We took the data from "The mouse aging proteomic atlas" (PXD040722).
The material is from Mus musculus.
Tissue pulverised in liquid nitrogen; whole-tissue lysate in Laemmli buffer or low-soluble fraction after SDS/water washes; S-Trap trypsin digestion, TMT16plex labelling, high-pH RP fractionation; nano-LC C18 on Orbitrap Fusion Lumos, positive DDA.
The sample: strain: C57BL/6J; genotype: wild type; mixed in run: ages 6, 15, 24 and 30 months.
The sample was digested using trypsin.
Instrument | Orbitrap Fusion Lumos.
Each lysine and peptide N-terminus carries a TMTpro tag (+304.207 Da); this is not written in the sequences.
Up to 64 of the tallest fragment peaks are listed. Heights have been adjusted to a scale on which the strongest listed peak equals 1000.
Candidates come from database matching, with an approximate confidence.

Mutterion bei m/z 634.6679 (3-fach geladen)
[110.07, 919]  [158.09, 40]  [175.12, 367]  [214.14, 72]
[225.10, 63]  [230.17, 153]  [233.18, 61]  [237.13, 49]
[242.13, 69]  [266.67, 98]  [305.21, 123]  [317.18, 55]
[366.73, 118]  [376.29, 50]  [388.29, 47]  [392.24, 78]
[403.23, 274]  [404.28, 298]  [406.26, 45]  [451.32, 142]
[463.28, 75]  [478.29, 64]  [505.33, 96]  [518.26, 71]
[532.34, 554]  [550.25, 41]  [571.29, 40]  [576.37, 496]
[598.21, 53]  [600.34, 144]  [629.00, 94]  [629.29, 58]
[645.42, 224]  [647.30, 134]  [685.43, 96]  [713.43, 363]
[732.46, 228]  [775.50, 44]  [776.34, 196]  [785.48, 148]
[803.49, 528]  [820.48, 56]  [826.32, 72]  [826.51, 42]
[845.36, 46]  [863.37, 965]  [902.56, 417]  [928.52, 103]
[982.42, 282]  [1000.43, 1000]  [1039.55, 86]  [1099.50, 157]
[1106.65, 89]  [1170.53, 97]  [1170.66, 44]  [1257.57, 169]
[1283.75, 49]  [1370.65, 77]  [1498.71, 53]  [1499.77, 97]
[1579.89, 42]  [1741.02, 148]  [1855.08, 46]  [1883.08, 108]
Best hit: VQISAVHSEEDIDR, probability 99%
Modifications: only the fixed ones
Error: +0.2 ppm
Share of listed intensity explained: 71%
Taxon: Mus musculus
Observed mass: 1900.982 Da
Stretches of unproven order: I12-D13
Assignments: {"y1": 175.12, "y3": 403.23, "y4": 518.26, "y5": 647.30, "y6": 776.34, "y7": 863.37, "y8": 1000.43, "y9": 1099.50, "y9^2": 550.25, "y10": 1170.53, "y11": 1257.57, "y11^2": 629.29, "y12": 1370.65, "y13": 1498.71, "b1": 404.28, "b2": 532.34, "b3": 645.42, "b4": 732.46, "b5": 803.49, "b6": 902.56, "b11": 1499.77, "y1-NH3": 158.09, "y7-H2O": 845.36, "y8-H2O": 982.42, "b5-H2O": 785.48, "a1": 376.29, "a5": 775.50, "precursor-NH3^3": 629.00, "internal-HS": 225.10, "internal-VH": 237.13, "Imm-H": 110.07, "whole tag": 305.21}